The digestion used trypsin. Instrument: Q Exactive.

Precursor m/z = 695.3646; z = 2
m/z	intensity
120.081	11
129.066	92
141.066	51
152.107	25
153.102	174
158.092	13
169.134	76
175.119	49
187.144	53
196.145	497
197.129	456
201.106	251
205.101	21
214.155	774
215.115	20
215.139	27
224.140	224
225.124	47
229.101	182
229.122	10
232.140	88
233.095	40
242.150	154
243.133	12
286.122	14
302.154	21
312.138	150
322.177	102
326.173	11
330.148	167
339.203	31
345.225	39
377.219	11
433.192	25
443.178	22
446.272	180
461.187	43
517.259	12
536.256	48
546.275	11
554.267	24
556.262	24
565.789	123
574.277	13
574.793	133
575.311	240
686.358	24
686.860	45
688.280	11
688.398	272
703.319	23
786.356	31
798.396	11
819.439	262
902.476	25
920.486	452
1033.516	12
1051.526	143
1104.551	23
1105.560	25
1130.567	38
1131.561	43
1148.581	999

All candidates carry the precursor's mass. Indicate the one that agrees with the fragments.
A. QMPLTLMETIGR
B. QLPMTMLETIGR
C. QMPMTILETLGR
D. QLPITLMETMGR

QLPMTMLETIGR, labeled B.

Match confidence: 0.99
Fragment matches:
ion	m/z
y1-NH3+	158.092
y1+	175.119
int TI-CO	187.144
int TI-H2O	197.129
int PM-CO	201.106
int MT-CO	205.101
a2+	214.155
y2-NH3+	215.115
int TI	215.139
b2-H2O+	224.140
b2-NH3+	225.124
int PM	229.101
y2+	232.140
int MT	233.095
b2+	242.150
int LE	243.133
int PMT-H2O	312.138
b3-NH3+	322.177
int PMT	330.148
b3+	339.203
y3+	345.225
y4+	446.272
int PMTM	461.187
y9-H2O++	517.259
b5-NH3+	554.267
y10-H2O++	565.789
int PMTML	574.277
y10++	574.793
y5+	575.311
p-H2O++	686.358
y6+	688.398
int PMTMLE	703.319
b7-NH3+	798.396
y7+	819.439
y8-H2O+	902.476
y8+	920.486
y9-H2O+	1033.516
y9+	1051.526
y10-H2O+	1130.567
y10-NH3+	1131.561
y10+	1148.581